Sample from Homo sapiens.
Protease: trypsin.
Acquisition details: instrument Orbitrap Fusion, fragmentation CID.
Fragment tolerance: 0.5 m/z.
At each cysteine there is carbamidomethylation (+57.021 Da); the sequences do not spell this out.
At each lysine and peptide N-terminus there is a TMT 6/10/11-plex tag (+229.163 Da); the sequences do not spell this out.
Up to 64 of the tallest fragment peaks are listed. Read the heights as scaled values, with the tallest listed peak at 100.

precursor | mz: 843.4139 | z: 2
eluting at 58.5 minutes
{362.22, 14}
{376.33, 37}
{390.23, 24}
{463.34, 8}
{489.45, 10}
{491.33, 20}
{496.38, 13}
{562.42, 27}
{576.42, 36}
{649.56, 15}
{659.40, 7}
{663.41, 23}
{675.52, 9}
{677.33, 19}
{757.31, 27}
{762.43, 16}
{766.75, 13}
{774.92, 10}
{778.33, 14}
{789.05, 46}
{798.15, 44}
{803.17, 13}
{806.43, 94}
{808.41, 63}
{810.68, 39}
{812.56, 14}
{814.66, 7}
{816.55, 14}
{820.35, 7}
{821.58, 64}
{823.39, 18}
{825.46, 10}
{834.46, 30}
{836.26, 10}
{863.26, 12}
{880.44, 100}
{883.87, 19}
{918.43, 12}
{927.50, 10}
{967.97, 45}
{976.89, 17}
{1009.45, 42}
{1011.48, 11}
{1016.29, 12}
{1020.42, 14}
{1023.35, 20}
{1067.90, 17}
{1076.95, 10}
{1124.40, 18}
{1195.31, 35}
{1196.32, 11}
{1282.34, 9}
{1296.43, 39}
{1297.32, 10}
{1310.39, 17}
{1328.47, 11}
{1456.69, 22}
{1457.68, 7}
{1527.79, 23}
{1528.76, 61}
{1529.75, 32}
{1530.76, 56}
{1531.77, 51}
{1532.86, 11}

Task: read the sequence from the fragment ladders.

Precursor neutral mass is 1684.813 Da (m/z 843.4139, charge state 2+).

y series, reading in from the C-terminus, initial value water plus a proton (19.018):
y1 376.33: +357.31 = K(+229.16)
y2 562.42: +186.09 = W
y3 663.41: +100.99 = T
y4 823.39: +159.98 = C(+57.02)
y5 880.44: +57.05 = G
y6 1009.45: +129.01 = E
y7 1195.31: +185.86 = W
y8 1296.43: +101.12 = T
From the last y ion up to MH+: 389.39 = C(+57.02) with the terminal +229.16

For the b series, read from the N-terminus and start from a proton (1.007):
b1 390.23: +389.22 = C(+57.02) with the terminal +229.16
b2 491.33: +101.10 = T
b3 677.33: +186.00 = W
b4 806.43: +129.10 = E
b5 863.26: +56.83 = G
b6 1023.35: +160.09 = C(+57.02)
b7 1124.40: +101.05 = T
b8 1310.39: +185.99 = W
Taking water and the last b ion from MH+ leaves 357.42 = K(+229.16)

We match the spectrum to CTWEGCTWK, calculated mass 1684.811 Da.

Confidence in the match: very high, 99%
Fragment assignments: a1 362.22, y1 376.33, b1 390.23, a2 463.34, b2 491.33, y2 562.42, b3-H2O 659.40, y3 663.41, b3 677.33, a4 778.33, b4 806.43, y4 823.39, precursor-H2O(2+) 834.46, b5 863.26, y5 880.44, y6 1009.45, b6 1023.35, b7 1124.40, y7 1195.31, y7 M+1 1196.32, y8 1296.43, y8 M+1 1297.32, b8 1310.39